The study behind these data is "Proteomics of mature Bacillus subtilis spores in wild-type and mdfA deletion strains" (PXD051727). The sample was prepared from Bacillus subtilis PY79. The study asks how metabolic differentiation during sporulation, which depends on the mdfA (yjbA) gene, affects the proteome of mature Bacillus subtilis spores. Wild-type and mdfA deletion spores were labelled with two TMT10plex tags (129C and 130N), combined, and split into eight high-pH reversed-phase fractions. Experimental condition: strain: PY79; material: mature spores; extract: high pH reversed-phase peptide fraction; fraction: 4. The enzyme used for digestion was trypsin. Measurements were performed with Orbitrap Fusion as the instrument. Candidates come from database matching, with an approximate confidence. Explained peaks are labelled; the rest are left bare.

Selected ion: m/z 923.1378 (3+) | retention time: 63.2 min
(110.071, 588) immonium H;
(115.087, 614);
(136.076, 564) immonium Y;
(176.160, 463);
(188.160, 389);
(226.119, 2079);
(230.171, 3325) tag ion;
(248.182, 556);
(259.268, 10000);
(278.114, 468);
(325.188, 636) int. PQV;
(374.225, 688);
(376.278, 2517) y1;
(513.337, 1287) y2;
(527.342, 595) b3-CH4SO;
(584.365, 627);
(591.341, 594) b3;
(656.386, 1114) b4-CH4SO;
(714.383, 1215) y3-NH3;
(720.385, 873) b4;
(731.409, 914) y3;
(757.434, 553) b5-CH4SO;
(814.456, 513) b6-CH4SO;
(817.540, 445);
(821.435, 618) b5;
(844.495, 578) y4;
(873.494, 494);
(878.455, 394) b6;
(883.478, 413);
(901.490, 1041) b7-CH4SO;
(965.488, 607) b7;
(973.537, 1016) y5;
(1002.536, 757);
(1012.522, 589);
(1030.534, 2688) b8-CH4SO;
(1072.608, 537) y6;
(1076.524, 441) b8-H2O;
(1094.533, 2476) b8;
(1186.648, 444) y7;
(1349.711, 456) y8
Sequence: (tmt)-M(ox)TIETGSEPQVYNVEIW(diox)HK(tmt)
Match confidence: 90%
Not ruled out: none close
Calculated monoisotopic mass: 2766.3940 Da | Precursor mass error: -0.9 ppm | Bonds covered: 14 of 18 | Taxon: Bacillus subtilis | Measured neutral mass: 2766.392 Da | Stretches of unproven order: M1-I3, P9-V11